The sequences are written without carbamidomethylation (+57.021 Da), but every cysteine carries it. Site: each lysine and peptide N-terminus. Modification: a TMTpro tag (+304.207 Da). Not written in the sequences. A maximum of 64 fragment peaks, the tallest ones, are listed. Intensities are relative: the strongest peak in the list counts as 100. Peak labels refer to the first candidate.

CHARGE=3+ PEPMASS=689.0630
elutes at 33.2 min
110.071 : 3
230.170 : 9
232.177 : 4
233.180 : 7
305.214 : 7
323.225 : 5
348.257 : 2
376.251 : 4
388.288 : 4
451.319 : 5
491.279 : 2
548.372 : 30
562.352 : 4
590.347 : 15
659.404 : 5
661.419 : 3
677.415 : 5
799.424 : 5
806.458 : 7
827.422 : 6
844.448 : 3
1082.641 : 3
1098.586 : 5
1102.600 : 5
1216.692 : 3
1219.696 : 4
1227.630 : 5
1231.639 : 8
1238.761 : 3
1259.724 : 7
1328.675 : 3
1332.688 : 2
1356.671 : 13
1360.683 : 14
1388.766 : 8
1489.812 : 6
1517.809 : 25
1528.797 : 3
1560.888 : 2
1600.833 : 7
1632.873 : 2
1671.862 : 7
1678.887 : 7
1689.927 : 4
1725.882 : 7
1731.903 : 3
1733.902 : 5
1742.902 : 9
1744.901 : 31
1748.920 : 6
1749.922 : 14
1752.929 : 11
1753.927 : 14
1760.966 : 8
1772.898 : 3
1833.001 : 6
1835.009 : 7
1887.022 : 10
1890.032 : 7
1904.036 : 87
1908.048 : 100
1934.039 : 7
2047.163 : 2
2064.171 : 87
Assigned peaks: 451.319 = y1, 548.372 = y2, 677.415 = y3, 806.458 = y4, 1238.761 = y5, 1560.888 = y9, 1689.927 = y10, 376.251 = b1, 827.422 = b6, 1259.724 = b7, 1388.766 = b8, 1517.809 = b9, 659.404 = y3-H2O, 799.424 = b10-NH3++, 348.257 = a1, 1489.812 = a9, 305.214 = intact tag
Peptide candidates:
* AED(-18.01)GPAKEEPK, 60%
* AE(-18.01)DGPAKEEPK, 25%
* other, 15%
Organism: Rattus norvegicus | Neutral mass: 2064.167 Da

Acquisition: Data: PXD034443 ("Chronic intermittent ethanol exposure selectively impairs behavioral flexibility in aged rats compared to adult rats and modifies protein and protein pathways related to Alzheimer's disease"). Sample organism: Rattus norvegicus. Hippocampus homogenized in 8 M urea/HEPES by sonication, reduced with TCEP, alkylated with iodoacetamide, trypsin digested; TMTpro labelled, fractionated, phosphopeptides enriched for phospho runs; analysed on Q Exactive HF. Experimental condition: material: hippocampus; time: aged (70 weeks old at start); tmt mix: ethanol gavage and water gavage rats; fraction: 22. Protease: trypsin. Note that the instrument was Q Exactive HF.